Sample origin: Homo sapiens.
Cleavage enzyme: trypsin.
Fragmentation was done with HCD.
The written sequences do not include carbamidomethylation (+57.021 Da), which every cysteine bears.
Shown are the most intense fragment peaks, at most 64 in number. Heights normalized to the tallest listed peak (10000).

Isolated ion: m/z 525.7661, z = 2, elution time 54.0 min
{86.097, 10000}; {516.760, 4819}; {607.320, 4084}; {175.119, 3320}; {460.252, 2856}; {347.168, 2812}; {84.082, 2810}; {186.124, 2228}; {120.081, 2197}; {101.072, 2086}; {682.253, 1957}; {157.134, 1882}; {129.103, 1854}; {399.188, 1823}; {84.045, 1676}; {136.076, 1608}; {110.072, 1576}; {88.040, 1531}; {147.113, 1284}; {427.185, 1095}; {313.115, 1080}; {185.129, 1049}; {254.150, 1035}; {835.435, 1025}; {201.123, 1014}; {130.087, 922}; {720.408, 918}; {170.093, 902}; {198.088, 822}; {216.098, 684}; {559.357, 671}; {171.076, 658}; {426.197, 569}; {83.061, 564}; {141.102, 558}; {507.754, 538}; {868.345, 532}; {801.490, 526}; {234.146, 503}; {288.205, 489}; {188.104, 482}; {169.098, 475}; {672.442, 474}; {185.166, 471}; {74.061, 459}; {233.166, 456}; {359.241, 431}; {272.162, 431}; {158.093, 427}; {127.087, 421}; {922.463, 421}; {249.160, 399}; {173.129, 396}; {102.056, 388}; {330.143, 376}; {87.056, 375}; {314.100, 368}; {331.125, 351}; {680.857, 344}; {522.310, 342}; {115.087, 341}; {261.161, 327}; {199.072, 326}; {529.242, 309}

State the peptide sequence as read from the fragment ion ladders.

Taking the precursor at m/z 525.7661 with its charge of 2+, we get a neutral mass of 1049.518 Da.

Beginning at water plus a proton (19.018), read the y ions from the C-terminus:
y1 175.119: +156.101 = R
y3 347.168: +172.049 = a gap that may be D + G (this step gives no order)
y4 460.252: +113.084 = L/I
y5 607.320: +147.068 = F
y6 720.408: +113.088 = L/I
y7 835.435: +115.027 = D
y8 922.463: +87.028 = S
Interval from the last y ion to the full peptide (MH+): 128.06 = Q

b series read N-terminus first; origin at a proton (1.007):
b2 216.098: +215.091 = a gap that may be N + T, or Q + S (this step gives no order)
b3 331.125: +115.027 = D

These steps get as far as QSDLFL{172.049}R, leaving the gaps open. Mass does not tell L from I, so L stands for either.

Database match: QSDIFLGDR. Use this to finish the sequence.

GD weighs 172.048, for the gap of 172.049.
Whole peptide: calculated 1049.514 Da, measured 1049.518.

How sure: high, 99%
Peak identities: 84.045 [imm Q-NH3], 86.097 [imm L/I], 88.040 [imm D], 101.072 [a1], 120.081 [imm F], 158.093 [y1-NH3], 175.119 [y1], 188.104 [a2], 198.088 [b2-H2O], 199.072 [b2-NH3], 216.098 [b2], 233.166 [int(IF-CO)], 261.161 [int(IF)], 313.115 [b3-H2O], 314.100 [b3-NH3], 330.143 [y3-NH3], 331.125 [b3], 347.168 [y3], 426.197 [b4-H2O], 427.185 [b4-NH3], 460.252 [y4], 516.760 [precursor-H2O(2+)], 607.320 [y5], 720.408 [y6], 835.435 [y7], 922.463 [y8]